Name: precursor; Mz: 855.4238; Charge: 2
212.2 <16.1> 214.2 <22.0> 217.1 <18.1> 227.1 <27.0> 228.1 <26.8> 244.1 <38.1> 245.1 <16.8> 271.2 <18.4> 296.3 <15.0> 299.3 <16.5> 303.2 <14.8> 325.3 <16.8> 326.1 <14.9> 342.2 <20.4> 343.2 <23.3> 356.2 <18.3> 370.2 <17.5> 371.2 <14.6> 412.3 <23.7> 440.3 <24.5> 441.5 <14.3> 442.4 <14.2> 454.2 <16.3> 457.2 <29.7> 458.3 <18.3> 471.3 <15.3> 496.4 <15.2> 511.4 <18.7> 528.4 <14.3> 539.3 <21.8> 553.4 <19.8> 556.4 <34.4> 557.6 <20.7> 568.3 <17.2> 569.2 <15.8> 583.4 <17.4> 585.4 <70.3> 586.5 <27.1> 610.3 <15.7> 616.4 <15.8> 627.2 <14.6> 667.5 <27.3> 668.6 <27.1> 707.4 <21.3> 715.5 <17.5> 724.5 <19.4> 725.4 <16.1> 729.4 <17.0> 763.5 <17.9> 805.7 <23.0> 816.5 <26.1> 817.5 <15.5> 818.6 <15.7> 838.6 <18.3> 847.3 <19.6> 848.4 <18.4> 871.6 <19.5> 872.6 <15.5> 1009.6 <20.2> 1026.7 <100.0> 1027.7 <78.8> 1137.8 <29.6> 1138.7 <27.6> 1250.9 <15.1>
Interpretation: WGVNVQPLSGSPANFH
P(correct): 99%
Lower-ranked matches: -
Modifications: none
Precursor error: +0.5 ppm
Share of listed intensity explained: 45%
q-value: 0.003
Termini: one end was not made by the enzyme
Peak identities: 303.2: y2+, 585.4: y5+, 729.4: y7+, 816.5: y8+, 1026.7: y10+, 244.1: b2+, 343.2: b3+, 457.2: b4+, 556.4: b5+, 471.3: y4-NH3+, 568.3: y5-NH3+, 1009.6: y10-NH3+, 325.3: b3-H2O+, 440.3: b4-NH3+, 539.3: b5-NH3+, 667.5: b6-NH3+, 763.5: b7-H2O+, 528.4: a5+, 586.5: y5+ isotope, 817.5: y8+ isotope, 1027.7: y10+ isotope

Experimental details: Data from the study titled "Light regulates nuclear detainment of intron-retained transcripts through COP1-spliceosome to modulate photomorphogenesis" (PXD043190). The material is from Arabidopsis thaliana. Sample details: genotype: DCS4 overexpression (Flag tag); treatment: immunoprecipitation bait DCS4 (Flag tag). Cleavage enzyme: trypsin. How were the spectra acquired? On Orbitrap Fusion, using HCD. Fragment m/z values are accurate only to about 0.5.